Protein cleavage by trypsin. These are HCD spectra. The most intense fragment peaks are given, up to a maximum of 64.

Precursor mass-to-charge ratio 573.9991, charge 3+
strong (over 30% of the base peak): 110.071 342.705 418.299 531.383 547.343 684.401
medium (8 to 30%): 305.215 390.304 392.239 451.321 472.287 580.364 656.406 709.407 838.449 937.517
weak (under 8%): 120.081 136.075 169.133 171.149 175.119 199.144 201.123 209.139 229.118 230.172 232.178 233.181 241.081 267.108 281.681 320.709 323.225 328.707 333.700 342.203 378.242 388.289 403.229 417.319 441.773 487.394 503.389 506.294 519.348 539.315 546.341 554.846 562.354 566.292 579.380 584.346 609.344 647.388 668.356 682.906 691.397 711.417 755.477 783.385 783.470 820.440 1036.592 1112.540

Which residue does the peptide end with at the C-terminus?
K = lysine.

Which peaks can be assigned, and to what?
110.071 immonium H; 171.149 int. VV-CO; 199.144 int. VV; 201.123 int. VE-CO; 229.118 int. VE; 267.108 int. EH; 281.681 y2-H2O^2+; 305.215 tag ion; 333.700 b3-H2O^2+; 342.705 b3^2+; 390.304 a1; 392.239 b4^2+; 418.299 b1; 441.773 b5^2+; 451.321 y1; 506.294 b6^2+; 519.348 a2; 547.343 b2; 562.354 y2-H2O; 580.364 y2; 656.406 a3; 684.401 b3; 691.397 y3-H2O; 709.407 y3; 755.477 a4; 783.470 b4; 820.440 y4-H2O; 838.449 y4; 937.517 y5; 1036.592 y6

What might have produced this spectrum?
(+304.21)-LEHVVEEEK(+304.21)
Est. probability: 99%
Also possible: none found
Probable second peptide in the scan: (+304.21)-SFEDLTDHPVTR (3+, m/z 574.30): 175.119 y1; 472.287 y4; 539.315 b2; 609.344 y5; 668.356 b3; 783.385 b4; 1112.540 b7